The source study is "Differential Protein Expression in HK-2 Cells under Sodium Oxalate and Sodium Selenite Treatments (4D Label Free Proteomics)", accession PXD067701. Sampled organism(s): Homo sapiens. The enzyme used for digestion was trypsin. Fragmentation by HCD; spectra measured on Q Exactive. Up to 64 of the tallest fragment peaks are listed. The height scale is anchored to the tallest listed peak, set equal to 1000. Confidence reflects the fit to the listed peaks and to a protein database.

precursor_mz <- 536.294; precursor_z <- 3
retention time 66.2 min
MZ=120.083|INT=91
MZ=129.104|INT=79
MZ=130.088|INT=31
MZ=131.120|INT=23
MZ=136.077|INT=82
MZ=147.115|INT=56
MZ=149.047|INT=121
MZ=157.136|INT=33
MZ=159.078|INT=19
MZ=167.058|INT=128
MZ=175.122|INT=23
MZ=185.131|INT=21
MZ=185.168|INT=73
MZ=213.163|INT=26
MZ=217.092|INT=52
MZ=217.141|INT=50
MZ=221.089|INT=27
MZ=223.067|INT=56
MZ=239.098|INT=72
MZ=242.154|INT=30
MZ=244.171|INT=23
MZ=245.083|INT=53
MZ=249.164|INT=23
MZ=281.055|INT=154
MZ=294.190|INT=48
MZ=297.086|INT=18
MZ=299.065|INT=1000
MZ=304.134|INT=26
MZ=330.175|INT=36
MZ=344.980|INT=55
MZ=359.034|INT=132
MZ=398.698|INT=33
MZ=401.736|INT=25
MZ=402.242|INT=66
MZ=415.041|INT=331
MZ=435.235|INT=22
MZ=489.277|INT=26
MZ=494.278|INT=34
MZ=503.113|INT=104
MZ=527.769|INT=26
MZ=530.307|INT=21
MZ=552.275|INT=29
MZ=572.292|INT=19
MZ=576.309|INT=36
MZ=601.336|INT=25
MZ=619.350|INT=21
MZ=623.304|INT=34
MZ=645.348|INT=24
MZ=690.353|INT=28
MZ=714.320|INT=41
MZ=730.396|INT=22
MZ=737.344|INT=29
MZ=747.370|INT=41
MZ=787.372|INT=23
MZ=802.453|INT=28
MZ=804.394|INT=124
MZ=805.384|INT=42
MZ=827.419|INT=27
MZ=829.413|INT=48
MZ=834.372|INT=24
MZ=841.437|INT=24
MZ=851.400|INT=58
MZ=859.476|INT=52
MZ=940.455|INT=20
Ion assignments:
147.115 y_1+ +K
402.242 y_4+ +PSA
489.277 y_5+ +S
576.309 y_6+ +S
690.353 y_7+ +N
747.370 y_8+ +G
804.394 y_9+ +G
159.078 b_2+ +AS
435.235 b_4+ +YL
619.350 b_6+ +LA
129.104 y_1-H2O+
130.088 y_1-NH3+
787.372 y_9-NH3+
304.134 b_3-H2O+
530.307 b_5-H2O+
601.336 b_6-H2O+
136.077 immonium Y
Match: ASYLLAALGGNSSPSAK
Match probability: 0.90
Modifications: none
Molecular formula: C70H115N19O24
Calculated monoisotopic mass: 1605.8362 Da
Source protein: Large ribosomal subunit protein P2 (RPLP2, P05387)
Protein positions: 5-21
Taxon: Homo sapiens
Precursor neutral mass: 1605.860 Da
Cleavage: one end was not made by the enzyme